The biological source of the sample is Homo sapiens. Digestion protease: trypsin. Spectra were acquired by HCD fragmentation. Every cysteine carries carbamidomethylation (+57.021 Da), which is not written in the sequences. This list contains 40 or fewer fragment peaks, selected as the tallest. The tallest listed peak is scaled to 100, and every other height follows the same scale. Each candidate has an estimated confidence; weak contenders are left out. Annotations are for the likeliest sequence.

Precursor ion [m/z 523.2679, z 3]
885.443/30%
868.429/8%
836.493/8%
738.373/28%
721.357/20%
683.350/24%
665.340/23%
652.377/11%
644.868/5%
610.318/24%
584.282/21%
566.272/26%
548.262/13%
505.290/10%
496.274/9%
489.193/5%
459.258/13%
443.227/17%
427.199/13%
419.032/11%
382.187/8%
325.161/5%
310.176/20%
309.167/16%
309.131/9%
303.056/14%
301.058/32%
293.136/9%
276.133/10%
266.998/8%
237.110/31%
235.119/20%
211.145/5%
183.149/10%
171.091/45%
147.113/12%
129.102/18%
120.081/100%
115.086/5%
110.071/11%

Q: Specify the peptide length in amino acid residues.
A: 13 amino acid residues.

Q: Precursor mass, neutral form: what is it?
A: A neutral mass of 1566.782 Da follows from (m/z − 1.00728) × 3.

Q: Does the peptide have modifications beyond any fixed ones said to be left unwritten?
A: Modifications to report: none.

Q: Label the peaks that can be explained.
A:
| m/z | ion |
|---|---|
| 147.113 | y1 +K |
| 310.176 | y2 +Y |
| 496.274 | y4 +SV |
| 610.318 | y5 +N |
| 738.373 | y6 +Q |
| 885.443 | y7 +F |
| 443.227 | y7(2+) |
| 235.119 | b2 +PH |
| 382.187 | b3 +F |
| 584.282 | b5 +TT |
| 683.350 | b6 +V |
| 129.102 | y1-H2O |
| 721.357 | y6-NH3 |
| 566.272 | b5-H2O |
| 665.340 | b6-H2O |
| 276.133 | int. FQ |
| 110.071 | immonium H |
| 120.081 | immonium F |

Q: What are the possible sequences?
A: PHFTTVFQNSVYK, 0.99

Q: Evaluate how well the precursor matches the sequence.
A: Compared with the calculated m/z (523.2683), the error amounts to -0.8 ppm.

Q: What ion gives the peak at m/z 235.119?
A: The peak at m/z 235.119 is b2: the first 2 residues (PH), charge 1+.